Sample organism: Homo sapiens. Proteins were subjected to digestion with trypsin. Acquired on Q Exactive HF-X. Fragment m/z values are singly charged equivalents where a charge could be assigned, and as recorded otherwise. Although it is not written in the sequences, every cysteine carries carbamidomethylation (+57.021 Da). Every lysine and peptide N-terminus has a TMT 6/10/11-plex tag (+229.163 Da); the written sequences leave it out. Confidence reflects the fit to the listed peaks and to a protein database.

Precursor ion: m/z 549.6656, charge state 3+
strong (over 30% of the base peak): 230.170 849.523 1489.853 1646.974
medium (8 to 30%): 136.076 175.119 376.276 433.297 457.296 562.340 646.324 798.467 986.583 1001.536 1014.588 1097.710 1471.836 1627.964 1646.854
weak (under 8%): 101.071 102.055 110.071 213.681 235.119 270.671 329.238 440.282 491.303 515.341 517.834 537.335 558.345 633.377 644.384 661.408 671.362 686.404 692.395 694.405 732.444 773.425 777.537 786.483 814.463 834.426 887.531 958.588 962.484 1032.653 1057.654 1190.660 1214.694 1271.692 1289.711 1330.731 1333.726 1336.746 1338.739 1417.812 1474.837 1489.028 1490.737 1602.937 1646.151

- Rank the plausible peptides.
  FKDHVEGK
Confidence: confident

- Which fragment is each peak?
  102.06 is immonium E, 110.07 is immonium H, 230.17 is cleaved tag, 376.28 is y1, 433.30 is y2, 562.34 is y3, 644.38 is y4-17, 661.41 is y4, 798.47 is y5, 849.52 is b3, 958.59 is a4, 986.58 is b4, 1214.69 is b6, 1646.97 is parent

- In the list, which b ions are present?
  b3, b4 and b6.

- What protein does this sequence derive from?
  Puromycin-sensitive aminopeptidase (NPEPPS, P55786), residues 729 to 736.

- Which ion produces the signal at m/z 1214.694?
  That peak, m/z 1214.694, is b6: the first 6 residues (FKDHVE), charge 1+.

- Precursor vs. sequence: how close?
  We calculate m/z 549.6660, so the error is -0.6 ppm.